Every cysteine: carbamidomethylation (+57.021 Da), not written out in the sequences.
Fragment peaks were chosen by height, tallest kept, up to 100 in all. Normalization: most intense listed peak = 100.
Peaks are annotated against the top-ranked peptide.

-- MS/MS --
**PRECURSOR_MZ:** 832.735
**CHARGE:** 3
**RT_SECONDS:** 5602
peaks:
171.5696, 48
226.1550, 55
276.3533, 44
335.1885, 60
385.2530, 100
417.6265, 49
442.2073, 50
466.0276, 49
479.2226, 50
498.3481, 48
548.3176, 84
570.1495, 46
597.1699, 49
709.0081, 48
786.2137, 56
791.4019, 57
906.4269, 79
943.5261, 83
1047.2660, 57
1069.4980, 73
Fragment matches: y3 +PIR 385.2530, y4 +Y 548.3176, y6 +QD 791.4019, y7 +D 906.4269, y8 +Y 1069.4980, b4-H2O 442.2073
Top candidate: WTTAPKPTMANDLYDQDYPIR (good, 90%)
Molecular formula: C112H166N28O35S
Calculated mass: 2495.1791 Da
Bond coverage: 5 of 20
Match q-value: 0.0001
Source protein: Glycine amidinotransferase (GATM, A0A671XX23)
Position in protein: 210-230
Species: Sparus aurata
Observed mass: 2495.183 Da

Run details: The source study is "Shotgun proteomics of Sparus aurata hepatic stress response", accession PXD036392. Source organism: Sparus aurata. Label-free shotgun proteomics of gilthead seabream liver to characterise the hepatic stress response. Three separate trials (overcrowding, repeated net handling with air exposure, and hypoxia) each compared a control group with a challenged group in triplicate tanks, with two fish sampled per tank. Enzymatic digestion was performed using trypsin. The data come from Q Exactive.